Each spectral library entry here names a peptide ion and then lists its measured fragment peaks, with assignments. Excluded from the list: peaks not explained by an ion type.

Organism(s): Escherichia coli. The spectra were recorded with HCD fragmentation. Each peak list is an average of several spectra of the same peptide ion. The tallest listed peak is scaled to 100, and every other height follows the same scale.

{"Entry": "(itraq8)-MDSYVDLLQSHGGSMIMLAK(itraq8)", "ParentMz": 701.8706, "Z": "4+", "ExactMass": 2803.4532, "mz": [101.072,104.054,110.073,136.077,305.212,436.255,440.285,451.320,522.358,551.283,635.445,766.487,854.420,888.934,897.946,954.454,963.462,1015.477,1020.009,1128.559], "h": [16,63,77,44,28,11,15,100,73,19,23,9,11,24,26,19,20,18,16,11], "annotation": ["immonium Q","immonium M","immonium H","immonium Y","cleaved tag","b1","y5^2","y1","y2","b2","y3","y4","b13^2","b14-H2O^2","b14^2","b15-H2O^2","b15^2","b6","b16^2","b7"]}
Confidence in the match: near certain

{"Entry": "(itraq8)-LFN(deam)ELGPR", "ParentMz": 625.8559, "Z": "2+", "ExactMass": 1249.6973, "mz": [102.056,158.093,175.120,255.146,272.173,305.211,312.168,329.195,390.301,418.296,425.253,442.282,553.312,565.366,571.323,669.327,680.392,686.349,809.436,833.418], "h": [10,10,33,35,12,27,34,11,12,59,10,52,11,14,100,9,27,48,16,45], "annotation": ["immonium E","y1-NH3","y1","y2-NH3","y2","cleaved tag","y3-NH3","y3","a1","b1","y4-NH3","y4","y5-H2O","b2","y5","y6-NH3","b3","y6","b4","y7"]}
Confidence in the match: near certain

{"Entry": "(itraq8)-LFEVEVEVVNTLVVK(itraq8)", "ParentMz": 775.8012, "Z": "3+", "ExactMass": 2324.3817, "mz": [102.056,197.130,198.089,201.125,214.120,215.141,216.100,229.120,297.158,305.212,315.169,418.297,451.319,550.388,565.365,649.458,694.411,762.541,793.479,863.588,922.523,977.632,1021.593,1150.637,1249.707,1348.766], "h": [39,8,17,12,9,7,23,34,12,22,8,32,100,72,12,52,36,17,30,8,68,11,28,69,30,9], "annotation": ["immonium E","internal-TL-H2O","internal-NT-H2O","internal-EV-CO","internal-VN","internal-TL","internal-NT","internal-EV","internal-VNT-H2O","cleaved tag","internal-VNT","b1","y1","y2","b2","y3","b3","y4","b4","y5","b5","y6","b6","b7","b8","b9"]}
Confidence in the match: near certain